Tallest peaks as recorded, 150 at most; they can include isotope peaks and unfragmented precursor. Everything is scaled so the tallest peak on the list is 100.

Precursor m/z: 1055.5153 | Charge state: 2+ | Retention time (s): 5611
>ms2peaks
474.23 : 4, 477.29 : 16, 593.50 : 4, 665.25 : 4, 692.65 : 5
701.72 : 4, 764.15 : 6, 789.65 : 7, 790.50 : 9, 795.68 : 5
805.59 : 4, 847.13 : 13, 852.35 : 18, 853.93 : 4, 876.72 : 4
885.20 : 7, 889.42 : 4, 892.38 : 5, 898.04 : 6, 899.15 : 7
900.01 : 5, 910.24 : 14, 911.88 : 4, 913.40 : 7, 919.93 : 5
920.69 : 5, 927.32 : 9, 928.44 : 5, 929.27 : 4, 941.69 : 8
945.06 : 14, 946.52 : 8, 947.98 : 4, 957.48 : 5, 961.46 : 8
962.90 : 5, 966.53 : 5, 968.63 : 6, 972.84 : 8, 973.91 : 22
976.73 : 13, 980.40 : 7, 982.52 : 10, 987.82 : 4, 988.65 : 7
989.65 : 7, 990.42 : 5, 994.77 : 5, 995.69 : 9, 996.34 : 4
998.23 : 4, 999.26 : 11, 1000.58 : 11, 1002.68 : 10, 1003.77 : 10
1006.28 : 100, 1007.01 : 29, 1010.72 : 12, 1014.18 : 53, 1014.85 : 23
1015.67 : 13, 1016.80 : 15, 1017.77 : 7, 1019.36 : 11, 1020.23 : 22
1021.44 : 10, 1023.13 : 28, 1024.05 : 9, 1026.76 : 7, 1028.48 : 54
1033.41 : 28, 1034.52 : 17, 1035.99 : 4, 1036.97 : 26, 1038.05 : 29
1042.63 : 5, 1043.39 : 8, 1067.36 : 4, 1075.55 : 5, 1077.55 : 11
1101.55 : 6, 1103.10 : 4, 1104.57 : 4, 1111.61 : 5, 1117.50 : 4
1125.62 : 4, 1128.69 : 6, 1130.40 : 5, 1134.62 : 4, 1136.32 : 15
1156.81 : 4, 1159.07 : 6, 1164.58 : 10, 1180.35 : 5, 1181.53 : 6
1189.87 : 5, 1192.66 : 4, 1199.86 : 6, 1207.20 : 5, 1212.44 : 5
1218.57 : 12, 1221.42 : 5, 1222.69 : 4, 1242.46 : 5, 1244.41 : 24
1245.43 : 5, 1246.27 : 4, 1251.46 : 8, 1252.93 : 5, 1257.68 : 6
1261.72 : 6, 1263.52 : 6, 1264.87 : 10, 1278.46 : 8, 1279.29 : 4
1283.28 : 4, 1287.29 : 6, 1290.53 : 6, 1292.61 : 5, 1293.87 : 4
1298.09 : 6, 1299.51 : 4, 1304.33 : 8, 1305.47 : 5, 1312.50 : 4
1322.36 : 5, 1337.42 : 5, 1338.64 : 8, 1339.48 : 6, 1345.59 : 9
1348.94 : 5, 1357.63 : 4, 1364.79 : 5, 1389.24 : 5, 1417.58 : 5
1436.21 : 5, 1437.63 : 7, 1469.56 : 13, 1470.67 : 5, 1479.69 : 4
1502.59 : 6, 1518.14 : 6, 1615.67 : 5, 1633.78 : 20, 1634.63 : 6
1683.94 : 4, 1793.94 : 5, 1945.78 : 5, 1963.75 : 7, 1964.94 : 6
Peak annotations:
- y4, 477.29
- y9, 1033.41
- y10, 1164.58
- y13, 1469.56
- b9, 946.52
- b10, 1077.55
- b11, 1134.62
- b12, 1263.52
- b15, 1633.78
- b18, 1963.75
- y11-NH3, 1218.57
- b14-H2O, 1502.59
- b15-H2O, 1615.67
- b18-H2O, 1945.78
- y9 M+1, 1034.52
- y13 M+1, 1470.67
- b15 M+1, 1634.63
- b18 M+1, 1964.94
Interpretation: DLILSVM(ox)SAMGEEQIC(cam)AVK, fairly confident
Modified residues: oxidation on M7 and carbamidomethylation on C16 | Molecular formula: C88H152N22O31S3 | Calculated mass: 2109.0156 Da | Mass error: +0.2 ppm | Explained intensity: 13% | Backbone bonds with an ion: 7 of 18 | Observed mass: 2109.016 Da

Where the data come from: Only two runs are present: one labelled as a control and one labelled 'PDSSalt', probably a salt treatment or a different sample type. Peptides were produced with trypsin as the protease. Fragmentation mode: CID. Fragment tolerance: 0.5 m/z.